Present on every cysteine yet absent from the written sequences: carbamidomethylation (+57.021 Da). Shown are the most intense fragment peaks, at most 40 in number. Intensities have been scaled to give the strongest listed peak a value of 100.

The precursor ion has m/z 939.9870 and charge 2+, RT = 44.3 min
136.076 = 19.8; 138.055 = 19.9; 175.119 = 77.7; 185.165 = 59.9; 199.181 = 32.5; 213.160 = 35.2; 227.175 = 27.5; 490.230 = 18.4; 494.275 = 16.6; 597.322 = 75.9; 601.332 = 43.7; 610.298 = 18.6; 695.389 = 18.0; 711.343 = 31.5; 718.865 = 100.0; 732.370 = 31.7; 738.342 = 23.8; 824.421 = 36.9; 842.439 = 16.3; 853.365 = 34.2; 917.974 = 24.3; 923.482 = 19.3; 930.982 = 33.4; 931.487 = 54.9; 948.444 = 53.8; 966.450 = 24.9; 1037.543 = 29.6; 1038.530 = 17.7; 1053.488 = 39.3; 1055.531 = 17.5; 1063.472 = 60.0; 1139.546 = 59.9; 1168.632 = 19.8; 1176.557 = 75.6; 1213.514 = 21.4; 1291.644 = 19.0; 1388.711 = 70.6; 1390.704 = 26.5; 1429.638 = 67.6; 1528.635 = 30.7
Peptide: LLTDQDRNVLTSNFSR - 0.99
Elemental formula: C79H131N25O28
Theoretical neutral mass: 1877.9595 Da
Precursor mass error: -0.0 ppm
Matched intensity: 48%
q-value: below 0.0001
Measured neutral mass: 1877.959 Da
Peak identities: y(12)^2 at 718.865; y(1) at 175.119; y(10)^2 at 597.322; int(VL-CO) at 185.165; prec-NH3^2 at 931.487; y(7) at 824.421; int(VL) at 213.160; prec-H2O^2 at 930.982; a(2) at 199.181; y(6) at 711.343; y(9) at 1037.543; b(2) at 227.175; b(10) at 1168.632; y(8) at 923.482; y(11)-NH3 at 1291.644; y(5) at 610.298; b(9)-NH3 at 1038.530; b(9) at 1055.531; b(7) at 842.439

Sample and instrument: The sample analysed here came from Ovis aries. Proteolysis was carried out with trypsin. The measurements were made on Q Exactive Plus.